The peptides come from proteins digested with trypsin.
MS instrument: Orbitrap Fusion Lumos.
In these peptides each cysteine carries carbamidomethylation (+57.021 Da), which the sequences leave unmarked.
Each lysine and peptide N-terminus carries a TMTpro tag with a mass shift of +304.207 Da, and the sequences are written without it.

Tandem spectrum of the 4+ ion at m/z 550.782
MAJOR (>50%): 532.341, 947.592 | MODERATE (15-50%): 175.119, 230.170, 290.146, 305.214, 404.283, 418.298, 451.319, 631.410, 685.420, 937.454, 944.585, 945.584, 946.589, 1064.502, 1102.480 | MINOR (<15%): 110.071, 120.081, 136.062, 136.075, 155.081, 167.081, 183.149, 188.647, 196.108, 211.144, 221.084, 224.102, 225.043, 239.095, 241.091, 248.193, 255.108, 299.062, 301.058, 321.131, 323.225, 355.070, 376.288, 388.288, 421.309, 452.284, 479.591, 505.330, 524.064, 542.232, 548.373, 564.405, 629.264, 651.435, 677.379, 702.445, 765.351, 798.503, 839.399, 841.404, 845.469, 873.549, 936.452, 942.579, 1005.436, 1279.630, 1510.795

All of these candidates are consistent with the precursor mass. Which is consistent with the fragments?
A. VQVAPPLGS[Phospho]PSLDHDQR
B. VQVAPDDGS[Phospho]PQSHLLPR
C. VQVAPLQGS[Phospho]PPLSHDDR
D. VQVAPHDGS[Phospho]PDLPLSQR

VQVAPLQGS[Phospho]PPLSHDDR (C).

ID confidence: near certain
Ions assigned: 532.341 [b2]; 404.283 [b1]; 631.410 [b3]; 175.119 [y1]; 305.214 [tag ion]; 290.146 [y2]; 685.420 [b4-NH3]; 839.399 [y7]; 376.288 [a1]; 629.264 [y5]; 110.071 [immonium H]; 936.452 [y8]; 702.445 [b4]; 542.232 [y4]